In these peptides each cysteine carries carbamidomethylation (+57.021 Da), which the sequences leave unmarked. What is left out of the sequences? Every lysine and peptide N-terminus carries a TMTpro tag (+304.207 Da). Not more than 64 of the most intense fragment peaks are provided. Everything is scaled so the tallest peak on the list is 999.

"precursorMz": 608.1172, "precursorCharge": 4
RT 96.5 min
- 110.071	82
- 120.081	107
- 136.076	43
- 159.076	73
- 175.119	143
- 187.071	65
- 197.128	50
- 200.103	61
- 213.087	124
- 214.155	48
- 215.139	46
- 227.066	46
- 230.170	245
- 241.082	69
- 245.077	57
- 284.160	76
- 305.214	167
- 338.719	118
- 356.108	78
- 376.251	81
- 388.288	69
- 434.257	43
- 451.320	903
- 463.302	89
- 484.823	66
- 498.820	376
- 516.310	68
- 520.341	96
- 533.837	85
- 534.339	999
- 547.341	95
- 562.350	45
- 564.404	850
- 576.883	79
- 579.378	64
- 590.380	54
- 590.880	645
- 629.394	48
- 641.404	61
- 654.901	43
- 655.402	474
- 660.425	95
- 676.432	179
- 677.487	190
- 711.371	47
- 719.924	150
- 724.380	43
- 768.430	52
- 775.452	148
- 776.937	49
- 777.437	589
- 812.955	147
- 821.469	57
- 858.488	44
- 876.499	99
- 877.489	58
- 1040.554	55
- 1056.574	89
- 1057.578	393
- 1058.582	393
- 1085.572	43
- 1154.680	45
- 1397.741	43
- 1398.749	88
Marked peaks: DA-CO internal at 159.076, DA internal at 187.071, AQ internal at 200.103, ED-H2O internal at 227.066, ED internal at 245.077, intact tag at 305.214, y1+ at 451.320, b3++ at 463.302, b4++ at 498.820, b5++ at 534.339, y2+ at 564.404, b6++ at 590.880, b7++ at 655.402, y3+ at 677.487, b8++ at 719.924, b9-H2O++ at 768.430, b9++ at 777.437, b10++ at 812.955
Candidate: KSTAALEEDAQILK
Match confidence: 0.99
Modified residues: only the fixed ones
Formula: C89[13C]21H188N20[15N]6O33
Monoisotopic mass: 2428.4359 Da
Precursor mass error: +1.6 ppm
Matched intensity: 59%
Residues the ladder does not order: K1-T3

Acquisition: Species sampled: Homo sapiens. Enzyme: trypsin. Tandem mass spectra were obtained on Orbitrap Exploris 480 by means of HCD fragmentation.